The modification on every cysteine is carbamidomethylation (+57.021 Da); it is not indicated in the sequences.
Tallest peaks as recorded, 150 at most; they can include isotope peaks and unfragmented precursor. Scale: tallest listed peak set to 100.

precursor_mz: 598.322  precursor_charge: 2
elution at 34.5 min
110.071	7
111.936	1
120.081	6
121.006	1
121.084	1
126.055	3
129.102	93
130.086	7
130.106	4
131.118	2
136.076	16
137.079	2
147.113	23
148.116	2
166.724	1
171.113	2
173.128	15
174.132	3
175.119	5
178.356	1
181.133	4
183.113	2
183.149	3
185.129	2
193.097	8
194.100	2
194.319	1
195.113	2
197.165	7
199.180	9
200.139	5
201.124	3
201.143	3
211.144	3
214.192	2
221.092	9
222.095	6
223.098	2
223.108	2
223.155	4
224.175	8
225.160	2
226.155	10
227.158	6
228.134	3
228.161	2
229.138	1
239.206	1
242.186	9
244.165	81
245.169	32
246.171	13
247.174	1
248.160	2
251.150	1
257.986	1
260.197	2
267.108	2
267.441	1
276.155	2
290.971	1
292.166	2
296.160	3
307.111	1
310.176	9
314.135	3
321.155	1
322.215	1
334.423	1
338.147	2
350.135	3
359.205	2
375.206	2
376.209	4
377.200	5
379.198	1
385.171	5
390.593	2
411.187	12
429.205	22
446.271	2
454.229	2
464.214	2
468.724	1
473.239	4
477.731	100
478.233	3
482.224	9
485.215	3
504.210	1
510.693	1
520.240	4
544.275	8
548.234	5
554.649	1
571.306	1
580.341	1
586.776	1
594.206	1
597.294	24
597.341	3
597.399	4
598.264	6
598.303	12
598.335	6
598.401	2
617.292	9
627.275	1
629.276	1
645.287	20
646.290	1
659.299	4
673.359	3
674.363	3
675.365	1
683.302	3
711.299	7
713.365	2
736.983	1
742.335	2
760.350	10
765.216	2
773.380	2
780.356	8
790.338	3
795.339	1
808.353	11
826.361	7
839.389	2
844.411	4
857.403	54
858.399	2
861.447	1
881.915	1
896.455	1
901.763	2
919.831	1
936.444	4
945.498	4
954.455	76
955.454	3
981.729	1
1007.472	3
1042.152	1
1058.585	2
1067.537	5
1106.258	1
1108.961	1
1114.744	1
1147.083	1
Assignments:
- 147.113: y(1) +K
- 310.176: y(2) +Y
- 473.239: y(3) +Y
- 544.275: y(4) +A
- 659.299: y(5) +D
- 760.350: y(6) +T
- 857.403: y(7) +P
- 429.205: y(7)++
- 954.455: y(8) +P
- 477.731: y(8)++
- 1067.537: y(9) +L
- 242.186: b(2) +KL
- 129.102: y(1)-H2O
- 130.086: y(1)-NH3
- 292.166: y(2)-H2O
- 742.335: y(6)-H2O
- 839.389: y(7)-H2O
- 936.444: y(8)-H2O
- 468.724: y(8)-H2O++
- 224.175: b(2)-H2O
- 225.160: b(2)-NH3
- 322.215: b(3)-NH3
- 214.192: a(2)
- 183.149: int LP-CO
- 195.113: int PP
- 211.144: int LP
- 296.160: int PPT
- 314.135: int PTD
- 350.135: int DAY
- 385.171: int PTDA
- 411.187: int PPTD
- 482.224: int PPTDA
- 548.234: int PTDAY
- 645.287: int PPTDAY
- 711.299: int PTDAYY
- 136.076: Imm-Y
- 130.106: y(1)-H2O 13C
- 137.079: Imm-Y 13C
- 148.116: y(1) 13C
- 478.233: y(8)++ 13C
- 646.290: int PPTDAY 13C
- 858.399: y(7) 13C
- 955.454: y(8) 13C
Top hit: KLPPTDAYYK
Assignment confidence: confident
Chemical formula: C57H86N12O16
Bonds covered: 9 of 9
Measured neutral mass: 1194.629 Da
Stretches of unproven order: none

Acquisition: Sample organism: Homo sapiens. Sample details: clinical group: histologically normal; time: adult; material: B cells; extract: basic reversed-phase peptide fractionation; method: basic reversed-phase fractionation, LTQ Orbitrap Elite; fraction: 01. Tandem mass spectra were obtained by HCD.